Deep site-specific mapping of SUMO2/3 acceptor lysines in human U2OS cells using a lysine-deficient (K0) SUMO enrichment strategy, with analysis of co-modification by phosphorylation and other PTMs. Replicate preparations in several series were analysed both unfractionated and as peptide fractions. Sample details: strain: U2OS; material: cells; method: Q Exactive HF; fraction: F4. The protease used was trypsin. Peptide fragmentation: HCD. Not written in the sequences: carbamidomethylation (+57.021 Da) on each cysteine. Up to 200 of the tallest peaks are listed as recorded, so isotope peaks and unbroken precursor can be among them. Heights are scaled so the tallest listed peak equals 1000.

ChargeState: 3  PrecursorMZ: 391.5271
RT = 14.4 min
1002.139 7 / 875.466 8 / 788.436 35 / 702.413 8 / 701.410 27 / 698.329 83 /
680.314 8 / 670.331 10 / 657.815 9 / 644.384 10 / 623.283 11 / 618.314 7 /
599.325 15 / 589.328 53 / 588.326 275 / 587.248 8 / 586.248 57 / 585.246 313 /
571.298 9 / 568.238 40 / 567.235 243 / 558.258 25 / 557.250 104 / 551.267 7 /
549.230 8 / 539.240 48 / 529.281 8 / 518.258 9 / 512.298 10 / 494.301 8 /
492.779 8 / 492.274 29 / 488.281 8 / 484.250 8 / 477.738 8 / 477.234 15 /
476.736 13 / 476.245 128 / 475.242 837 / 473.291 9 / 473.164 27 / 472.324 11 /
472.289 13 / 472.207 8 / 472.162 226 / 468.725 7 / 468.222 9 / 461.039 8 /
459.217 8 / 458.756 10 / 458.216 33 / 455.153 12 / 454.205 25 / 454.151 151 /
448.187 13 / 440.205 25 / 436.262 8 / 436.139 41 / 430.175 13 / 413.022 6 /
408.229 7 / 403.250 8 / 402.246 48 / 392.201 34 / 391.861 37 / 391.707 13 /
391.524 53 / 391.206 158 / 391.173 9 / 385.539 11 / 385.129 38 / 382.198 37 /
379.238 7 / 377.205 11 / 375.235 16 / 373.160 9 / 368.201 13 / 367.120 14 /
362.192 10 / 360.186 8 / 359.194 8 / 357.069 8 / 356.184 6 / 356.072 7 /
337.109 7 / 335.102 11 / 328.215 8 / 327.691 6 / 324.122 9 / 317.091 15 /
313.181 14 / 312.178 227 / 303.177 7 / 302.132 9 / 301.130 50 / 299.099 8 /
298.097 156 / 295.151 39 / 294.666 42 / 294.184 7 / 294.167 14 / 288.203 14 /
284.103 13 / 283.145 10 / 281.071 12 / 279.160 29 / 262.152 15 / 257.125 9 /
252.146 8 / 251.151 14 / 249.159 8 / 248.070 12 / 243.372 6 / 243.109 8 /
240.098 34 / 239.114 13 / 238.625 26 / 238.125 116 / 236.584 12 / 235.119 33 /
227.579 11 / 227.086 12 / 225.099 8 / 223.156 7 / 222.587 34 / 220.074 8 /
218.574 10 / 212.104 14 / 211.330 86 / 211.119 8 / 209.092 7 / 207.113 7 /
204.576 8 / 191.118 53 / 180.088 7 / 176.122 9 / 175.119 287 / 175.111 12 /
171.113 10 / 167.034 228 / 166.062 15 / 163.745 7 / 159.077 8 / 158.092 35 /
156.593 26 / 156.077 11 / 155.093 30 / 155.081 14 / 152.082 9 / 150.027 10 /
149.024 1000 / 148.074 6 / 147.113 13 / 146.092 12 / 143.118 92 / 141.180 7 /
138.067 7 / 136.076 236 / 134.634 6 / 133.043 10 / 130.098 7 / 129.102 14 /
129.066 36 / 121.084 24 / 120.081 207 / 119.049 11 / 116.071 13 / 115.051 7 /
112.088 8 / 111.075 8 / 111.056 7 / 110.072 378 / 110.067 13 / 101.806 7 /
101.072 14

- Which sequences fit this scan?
  * HCSSLIYHR (confident, 99%)

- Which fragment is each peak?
  175.119 y1 | 312.178 y2 | 156.593 y2^2 | 475.242 y3 | 238.125 y3^2 | 588.326 y4 | 294.666 y4^2 | 701.410 y5 | 788.436 y6 | 875.466 y7 | 518.258 y8^2 | 298.097 b2 | 385.129 b3 | 472.162 b4 | 236.584 b4^2 | 585.246 b5 | 698.329 b6 | 158.092 y1-NH3 | 294.167 y2-H2O | 295.151 y2-NH3 | 458.216 y3-NH3 | 571.298 y4-NH3 | 367.120 b3-H2O | 454.151 b4-H2O | 227.579 b4-H2O^2 | 567.235 b5-H2O | 680.314 b6-H2O | 557.250 a5 | 670.331 a6 | 391.524 precursor^3 | 220.074 internal-CS-CO | 248.070 internal-CS | 301.130 internal-YH | 317.091 internal-CSS-H2O | 335.102 internal-CSS | 448.187 internal-CSSL | 110.072 immonium H | 112.088 immonium R-NH3 | 133.043 immonium C(cam) | 136.076 immonium Y | 111.075 immonium H M+1 | 176.122 y1 M+1 | 238.625 y3^2 M+1 | 299.099 b2 M+1 | 302.132 internal-YH M+1 | 313.181 y2 M+1 | 391.861 precursor^3 M+1 | 455.153 b4-H2O M+1 | 459.217 y3-NH3 M+1 | 476.245 y3 M+1 | 558.258 a5 M+1 | 568.238 b5-H2O M+1 | 586.248 b5 M+1 | 587.248 b5 M+2 | 589.328 y4 M+1 | 702.413 y5 M+1

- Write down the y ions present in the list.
  y1, y2, y3, y4, y5, y6, y7 and y8.

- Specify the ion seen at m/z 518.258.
  Identity of m/z 518.258: y8^2 - the last 8 residues (CSSLIYHR), charge 2+.

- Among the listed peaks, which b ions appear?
  b2, b3, b4, b5 and b6.

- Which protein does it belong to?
  Zinc finger protein 611 (ZNF611, Q8N823), residues 633 to 641.